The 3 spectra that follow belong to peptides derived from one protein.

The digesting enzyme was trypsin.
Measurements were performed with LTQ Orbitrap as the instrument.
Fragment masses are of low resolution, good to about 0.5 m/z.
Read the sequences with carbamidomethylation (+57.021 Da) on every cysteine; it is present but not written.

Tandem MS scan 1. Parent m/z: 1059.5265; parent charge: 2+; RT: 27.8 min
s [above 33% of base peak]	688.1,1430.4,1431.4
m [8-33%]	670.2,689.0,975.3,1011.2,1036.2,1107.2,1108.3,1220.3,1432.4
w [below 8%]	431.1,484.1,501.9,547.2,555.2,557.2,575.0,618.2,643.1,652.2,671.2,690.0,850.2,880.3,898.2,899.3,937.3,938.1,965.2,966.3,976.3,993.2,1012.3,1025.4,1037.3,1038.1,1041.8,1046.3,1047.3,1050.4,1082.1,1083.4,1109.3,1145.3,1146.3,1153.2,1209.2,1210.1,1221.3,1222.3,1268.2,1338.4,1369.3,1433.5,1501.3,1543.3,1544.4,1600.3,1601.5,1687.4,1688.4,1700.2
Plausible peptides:
- MLADSGLPIIAADTMAEAAEK (0.99)
Ion assignments:
* 850.2 = y8
* 965.2 = y9
* 1036.2 = y10
* 1107.2 = y11
* 1220.3 = y12
* 1430.4 = y14
* 937.3 = y19++
* 575.0 = b6
* 688.1 = b7
* 898.2 = b9
* 1011.2 = b10
* 670.2 = b7-H2O
* 880.3 = b9-H2O
* 993.2 = b10-H2O
* 1050.4 = p-H2O++
* 671.2 = b7-H2O isotope
* 689.0 = b7 isotope
* 899.3 = b9 isotope
* 966.3 = y9 isotope
* 1012.3 = b10 isotope
* 1037.3 = y10 isotope
* 1108.3 = y11 isotope
* 1221.3 = y12 isotope
* 1431.4 = y14 isotope

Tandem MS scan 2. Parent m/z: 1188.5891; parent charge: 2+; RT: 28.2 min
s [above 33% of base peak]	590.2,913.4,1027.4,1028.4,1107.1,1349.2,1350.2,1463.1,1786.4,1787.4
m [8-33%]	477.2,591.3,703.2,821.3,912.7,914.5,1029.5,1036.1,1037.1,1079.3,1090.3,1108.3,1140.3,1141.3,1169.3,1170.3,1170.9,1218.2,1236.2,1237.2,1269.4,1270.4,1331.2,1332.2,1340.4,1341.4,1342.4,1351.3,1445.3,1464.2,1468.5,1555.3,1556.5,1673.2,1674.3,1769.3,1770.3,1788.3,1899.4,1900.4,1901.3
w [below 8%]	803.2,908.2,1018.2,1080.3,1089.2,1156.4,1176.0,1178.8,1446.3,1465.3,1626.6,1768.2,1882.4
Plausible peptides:
- AFWETDASQAEINPLILTGDGK (0.99)
Ion assignments:
* 590.2 = y6
* 703.2 = y7
* 913.4 = y9
* 1027.4 = y10
* 1140.3 = y11
* 1269.4 = y12
* 1340.4 = y13
* 1468.5 = y14
* 1555.3 = y15
* 1626.6 = y16
* 821.3 = b7
* 908.2 = b8
* 1036.1 = b9
* 1107.1 = b10
* 1236.2 = b11
* 1349.2 = b12
* 1786.4 = b16
* 803.2 = b7-H2O
* 1018.2 = b9-H2O
* 1089.2 = b10-H2O
* 1090.3 = b10-NH3
* 1218.2 = b11-H2O
* 1331.2 = b12-H2O
* 1445.3 = b13-H2O
* 1079.3 = a10 or y20++
* 591.3 = y6 isotope
* 914.5 = y9 isotope
* 1028.4 = y10 isotope
* 1037.1 = b9 isotope
* 1108.3 = b10 isotope
* 1141.3 = y11 isotope
* 1237.2 = b11 isotope
* 1270.4 = y12 isotope
* 1332.2 = b12-H2O isotope
* 1341.4 = y13 isotope
* 1350.2 = b12 isotope
* 1556.5 = y15 isotope
* 1787.4 = b16 isotope

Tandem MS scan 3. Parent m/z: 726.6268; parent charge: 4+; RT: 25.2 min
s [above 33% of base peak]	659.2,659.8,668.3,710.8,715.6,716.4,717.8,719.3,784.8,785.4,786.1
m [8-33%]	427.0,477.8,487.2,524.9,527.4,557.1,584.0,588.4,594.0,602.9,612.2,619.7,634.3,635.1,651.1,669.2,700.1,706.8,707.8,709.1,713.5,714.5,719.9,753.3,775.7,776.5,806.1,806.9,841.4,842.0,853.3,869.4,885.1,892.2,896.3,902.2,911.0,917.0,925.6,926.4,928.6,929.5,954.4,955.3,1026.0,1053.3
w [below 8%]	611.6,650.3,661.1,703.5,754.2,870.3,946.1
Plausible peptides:
- SIEQVKEYASSILGMTLVTHQTGPEGK (0.99)
Ion assignments:
* 487.2 = y5
* 588.4 = y6
* 716.4 = y7
* 853.3 = y8
* 954.4 = y9
* 700.1 = y13++
* 784.8 = y15++
* 841.4 = y16++
* 885.1 = y17++
* 928.6 = y18++
* 524.9 = b9++
* 611.6 = b11++
* 753.3 = b14++
* 869.4 = b16++
* 1026.0 = b19++
* 668.3 = b12++ or b6-NH3
* 955.3 = y9 isotope

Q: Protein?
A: Succinate--CoA ligase [ADP-forming] subunit beta (sucC, B2UGE2, Ralstonia pickettii).

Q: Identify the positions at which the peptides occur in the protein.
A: SIEQVKEYASSILGMTLVTHQTGPEGK (65-91), AFWETDASQAEINPLILTGDGK (187-208), MLADSGLPIIAADTMAEAAEK (360-380).

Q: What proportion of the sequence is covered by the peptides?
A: Residues covered: 70; residues in the protein: 388; coverage: 18%.